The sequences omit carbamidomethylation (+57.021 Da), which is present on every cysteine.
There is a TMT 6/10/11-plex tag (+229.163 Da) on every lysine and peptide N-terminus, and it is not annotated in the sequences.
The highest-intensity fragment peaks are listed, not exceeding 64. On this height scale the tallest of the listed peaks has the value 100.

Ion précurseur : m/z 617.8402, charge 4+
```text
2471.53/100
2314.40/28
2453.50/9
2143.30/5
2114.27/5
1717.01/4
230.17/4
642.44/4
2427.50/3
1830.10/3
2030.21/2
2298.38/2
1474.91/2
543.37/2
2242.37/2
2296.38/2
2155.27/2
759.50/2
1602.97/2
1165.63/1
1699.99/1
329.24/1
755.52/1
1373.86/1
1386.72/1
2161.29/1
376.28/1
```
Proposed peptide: FKDDSNHTIGVEFGSK
Chance of being right: 60%
Matched peaks:
whole tag	230.17
y1	376.28
b6	1165.63
b8-NH3	1386.72

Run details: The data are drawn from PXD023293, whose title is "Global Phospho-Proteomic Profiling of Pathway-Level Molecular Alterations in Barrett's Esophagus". Biological source: Homo sapiens. The proteins underwent trypsin digestion. Measured on Q Exactive HF-X. The software merged each recognised isotope cluster into one peak at charge 1.